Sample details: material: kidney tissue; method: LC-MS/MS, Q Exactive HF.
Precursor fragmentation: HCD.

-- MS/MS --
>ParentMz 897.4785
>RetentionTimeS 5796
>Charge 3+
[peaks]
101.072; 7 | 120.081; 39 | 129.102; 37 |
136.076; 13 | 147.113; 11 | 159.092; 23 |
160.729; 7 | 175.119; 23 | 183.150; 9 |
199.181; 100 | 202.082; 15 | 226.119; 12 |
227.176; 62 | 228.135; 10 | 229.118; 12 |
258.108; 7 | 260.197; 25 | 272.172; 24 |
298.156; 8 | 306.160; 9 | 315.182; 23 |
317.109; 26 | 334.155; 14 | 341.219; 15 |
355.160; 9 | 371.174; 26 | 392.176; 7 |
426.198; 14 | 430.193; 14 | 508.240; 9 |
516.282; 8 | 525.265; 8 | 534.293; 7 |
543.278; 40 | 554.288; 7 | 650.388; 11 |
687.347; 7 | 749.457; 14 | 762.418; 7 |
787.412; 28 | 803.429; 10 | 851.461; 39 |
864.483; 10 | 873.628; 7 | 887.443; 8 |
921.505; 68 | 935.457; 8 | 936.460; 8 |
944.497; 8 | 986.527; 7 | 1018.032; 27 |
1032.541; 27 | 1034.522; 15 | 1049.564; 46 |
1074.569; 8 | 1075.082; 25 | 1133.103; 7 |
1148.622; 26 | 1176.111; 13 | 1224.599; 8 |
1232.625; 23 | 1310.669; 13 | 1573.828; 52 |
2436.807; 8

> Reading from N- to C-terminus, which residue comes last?
Lysine, K.

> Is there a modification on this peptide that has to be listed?
None to report.

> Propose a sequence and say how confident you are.
- LLNSDIFWKPQEAVQGDVGSFVLK (almost certain)

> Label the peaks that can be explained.
101.072 immonium Q, 120.081 immonium F, 129.102 y1-H2O, 147.113 y1, 159.092 immonium W, 199.181 a2, 202.082 internal NS, 226.119 internal PQ, 227.176 b2, 228.135 internal LN, 229.118 internal DI, 258.108 internal QE, 260.197 y2, 306.160 internal FW-CO, 315.182 internal WK, 317.109 internal NSD, 334.155 internal FW, 341.219 b3, 355.160 internal PQE, 426.198 internal PQEA, 430.193 internal LNSD, 516.282 y10-H2O 2+, 525.265 b5-H2O, 543.278 b5, 650.388 y6, 749.457 y7, 787.412 y15 2+, 803.429 b7, 851.461 y16 2+, 864.483 y8, 921.505 y9, 944.497 y17 2+, 1018.032 y18 2+, 1032.541 y10-NH3, 1049.564 y10, 1074.569 y19 2+, 1148.622 y11, 1232.625 y22 2+, 1573.828 y15

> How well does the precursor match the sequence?
Using the theoretical m/z of 897.4778, one obtains an error of +0.8 ppm.

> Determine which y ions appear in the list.
y1, y2, y6, y7, y8, y9, y10, y11, y15, y16, y17, y18, y19 and y22.

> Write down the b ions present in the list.
b2, b3, b5 and b7.

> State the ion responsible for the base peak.
m/z 199.181 is identified as a2, representing the first 2 residues (LL), charge 1+, minus CO.